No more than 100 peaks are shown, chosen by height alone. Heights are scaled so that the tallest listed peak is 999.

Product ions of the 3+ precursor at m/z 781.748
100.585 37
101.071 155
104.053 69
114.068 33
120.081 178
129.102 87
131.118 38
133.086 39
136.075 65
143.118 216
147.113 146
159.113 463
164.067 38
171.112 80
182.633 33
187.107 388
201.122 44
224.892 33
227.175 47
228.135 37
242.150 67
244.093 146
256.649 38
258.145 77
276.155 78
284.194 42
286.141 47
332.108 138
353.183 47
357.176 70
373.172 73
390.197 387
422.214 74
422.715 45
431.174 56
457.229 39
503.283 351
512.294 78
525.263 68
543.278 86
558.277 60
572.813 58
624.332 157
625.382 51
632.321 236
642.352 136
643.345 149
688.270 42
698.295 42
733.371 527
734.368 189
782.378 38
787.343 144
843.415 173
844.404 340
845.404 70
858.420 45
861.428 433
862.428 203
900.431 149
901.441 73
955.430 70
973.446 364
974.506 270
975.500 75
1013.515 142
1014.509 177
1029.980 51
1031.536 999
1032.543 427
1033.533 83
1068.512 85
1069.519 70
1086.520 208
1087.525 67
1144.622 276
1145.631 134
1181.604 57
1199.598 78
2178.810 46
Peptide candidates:
1) SVLDQVTDDILIGIQTEINEK | almost certain
Chemical formula: C101H171N25O38 | Intensity explained: 84% | Backbone bonds with an ion: 16 of 20 | From protein: Ciliary-associated calcium-binding coiled-coil protein 1 (CABCOCO1, Q8IVU9) | Organism: Homo sapiens | Stretches of unproven order: S1-V2, L3-Q5, T7-D8
Fragment assignments: 147.11 y1 +K, 276.16 y2 +E, 390.20 y3 +N, 503.28 y4 +I, 632.32 y5 +E, 733.37 y6 +T, 861.43 y7 +Q, 974.51 y8 +I, 1031.54 y9 +G, 1144.62 y10 +I, 572.81 y10^2, 187.11 b2 +SV, 543.28 b5 +LDQ, 642.35 b6 +V, 858.42 b8 +TD, 973.45 b9 +D, 1086.52 b10 +I, 1199.60 b11 +L, 129.10 y1-H2O, 258.15 y2-H2O, 373.17 y3-NH3, 843.42 y7-H2O, 844.40 y7-NH3, 422.21 y7-H2O^2, 1013.52 y9-H2O, 1014.51 y9-NH3, 525.26 b5-H2O, 624.33 b6-H2O, 955.43 b9-H2O, 1068.51 b10-H2O, 1181.60 b11-H2O, 159.11 a2, 143.12 IG-CO internal, 171.11 IG internal, 201.12 VT internal, 227.18 IL internal, 228.14 QV internal, 242.15 IQ internal, 244.09 DQ internal, 284.19 LIG internal, 332.11 TDD internal, 357.18 LDQ internal, 431.17 VTDD internal, 457.23 DDIL internal, 101.07 Imm-Q, 422.72 y7-H2O^2 iso1, 734.37 y6 iso1, 845.40 y7-NH3 iso1, 862.43 y7 iso1, 1032.54 y9 iso1, 1069.52 b10-H2O iso1, 1087.53 b10 iso1, 1145.63 y10 iso1

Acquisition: Organism(s): Homo sapiens. Enzyme used for proteolysis: trypsin. Peptide fragmentation: HCD.